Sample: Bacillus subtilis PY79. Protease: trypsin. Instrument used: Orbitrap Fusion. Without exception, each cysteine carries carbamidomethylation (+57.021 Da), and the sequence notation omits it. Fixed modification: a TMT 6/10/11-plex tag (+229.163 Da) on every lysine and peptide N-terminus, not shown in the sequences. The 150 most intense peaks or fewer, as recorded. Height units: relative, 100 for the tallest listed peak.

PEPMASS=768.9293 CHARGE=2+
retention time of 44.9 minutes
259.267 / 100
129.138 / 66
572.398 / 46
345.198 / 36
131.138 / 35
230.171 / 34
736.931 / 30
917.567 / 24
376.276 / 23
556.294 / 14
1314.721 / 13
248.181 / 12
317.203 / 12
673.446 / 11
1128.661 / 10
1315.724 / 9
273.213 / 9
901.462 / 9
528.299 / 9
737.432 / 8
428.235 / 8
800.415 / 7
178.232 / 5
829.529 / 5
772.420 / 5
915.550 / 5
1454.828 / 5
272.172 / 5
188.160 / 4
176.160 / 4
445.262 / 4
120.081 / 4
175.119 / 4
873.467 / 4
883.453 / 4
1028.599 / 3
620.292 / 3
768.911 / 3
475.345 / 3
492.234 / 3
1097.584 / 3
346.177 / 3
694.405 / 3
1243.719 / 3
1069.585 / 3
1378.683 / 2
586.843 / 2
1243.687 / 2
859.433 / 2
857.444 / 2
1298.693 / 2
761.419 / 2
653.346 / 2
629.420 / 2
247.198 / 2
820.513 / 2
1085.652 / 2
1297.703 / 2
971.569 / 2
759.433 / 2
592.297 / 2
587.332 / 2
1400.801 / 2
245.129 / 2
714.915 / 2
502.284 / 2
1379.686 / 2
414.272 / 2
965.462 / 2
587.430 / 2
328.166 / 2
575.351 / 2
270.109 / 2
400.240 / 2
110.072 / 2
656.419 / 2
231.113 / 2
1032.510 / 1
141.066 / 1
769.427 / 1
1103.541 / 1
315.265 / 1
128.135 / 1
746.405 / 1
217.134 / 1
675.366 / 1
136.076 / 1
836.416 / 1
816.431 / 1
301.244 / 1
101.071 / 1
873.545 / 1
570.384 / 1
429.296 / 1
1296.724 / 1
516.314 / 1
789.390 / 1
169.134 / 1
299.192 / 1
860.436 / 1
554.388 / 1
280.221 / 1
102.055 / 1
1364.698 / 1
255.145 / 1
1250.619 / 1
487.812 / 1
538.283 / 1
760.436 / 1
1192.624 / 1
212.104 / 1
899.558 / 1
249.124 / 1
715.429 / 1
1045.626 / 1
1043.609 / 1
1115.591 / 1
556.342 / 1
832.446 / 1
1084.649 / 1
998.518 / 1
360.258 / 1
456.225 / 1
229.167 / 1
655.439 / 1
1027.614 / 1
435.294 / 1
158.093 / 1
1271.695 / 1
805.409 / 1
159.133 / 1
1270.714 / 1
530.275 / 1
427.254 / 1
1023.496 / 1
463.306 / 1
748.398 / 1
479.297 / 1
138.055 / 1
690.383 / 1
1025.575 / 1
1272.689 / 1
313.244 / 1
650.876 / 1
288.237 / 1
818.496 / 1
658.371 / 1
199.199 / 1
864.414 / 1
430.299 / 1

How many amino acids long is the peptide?
Number of residues: 9.

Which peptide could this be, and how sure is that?
DM(ox)QPFTPVK [99%]

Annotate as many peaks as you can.
101.071 immonium Q, 120.081 immonium F, 128.135 reporter ion, 129.138 reporter ion, 131.138 reporter ion, 230.171 whole tag, 317.203 a1, 328.166 internal PFT-H2O, 345.198 b1, 346.177 internal PFT, 376.276 y1, 428.235 b2-CH4SO, 475.345 y2, 492.234 b2, 554.388 y3-H2O, 556.294 b3-CH4SO, 572.398 y3, 592.297 a3, 620.292 b3, 653.346 b4-CH4SO, 655.439 y4-H2O, 656.419 y4-NH3, 673.446 y4, 736.931 p-CH4SO++, 737.432 p-CH4SO++ iso1, 800.415 b5-CH4SO, 820.513 y5, 836.416 a5, 864.414 b5, 899.558 y6-H2O, 901.462 b6-CH4SO, 917.567 y6, 965.462 b6, 998.518 b7-CH4SO, 1027.614 y7-H2O, 1028.599 y7-NH3, 1045.626 y7, 1097.584 b8-CH4SO, 1128.661 y8-CH4SO

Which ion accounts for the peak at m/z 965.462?
For m/z 965.462, the assignment is b6: the first 6 residues (DMQPFT), charge 1+.

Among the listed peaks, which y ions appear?
y1, y2, y3, y4, y5, y6 and y7.

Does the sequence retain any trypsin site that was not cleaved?
Missed sites: 0.